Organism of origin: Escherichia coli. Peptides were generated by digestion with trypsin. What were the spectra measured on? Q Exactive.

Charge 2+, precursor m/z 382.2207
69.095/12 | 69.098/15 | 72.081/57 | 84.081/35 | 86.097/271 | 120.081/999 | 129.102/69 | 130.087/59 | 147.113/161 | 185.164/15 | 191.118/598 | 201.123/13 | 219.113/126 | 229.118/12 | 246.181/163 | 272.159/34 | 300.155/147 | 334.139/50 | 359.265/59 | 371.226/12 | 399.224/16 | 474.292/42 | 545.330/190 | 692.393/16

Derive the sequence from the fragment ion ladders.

Precursor m/z = 382.2207, charge = 2+, neutral mass = 762.427 Da.

y ions read from the C-terminal end; the starting point is water plus a proton (19.018):
y1 147.113: +128.095 = K
y2 246.181: +99.068 = V
y3 359.265: +113.084 = L/I
y4 474.292: +115.027 = D
y5 545.330: +71.038 = A
y6 692.393: +147.063 = F
Mass difference, last y ion to MH+: 71.04 = A

It matches AFADIVK, which is 762.428 Da by calculation. The mass differences alone cannot distinguish L from I.

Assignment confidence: 0.99
Annotated peaks: 72.081 = Imm-V, 84.081 = Imm-K-NH3, 86.097 = Imm-L/I, 120.081 = Imm-F, 129.102 = y1-H2O, 130.087 = y1-NH3, 147.113 = y1, 191.118 = a2, 201.123 = internal DI-CO, 219.113 = b2, 229.118 = internal DI, 246.181 = y2, 300.155 = internal ADI, 334.139 = internal FAD, 359.265 = y3, 399.224 = internal ADIV, 474.292 = y4, 545.330 = y5, 692.393 = y6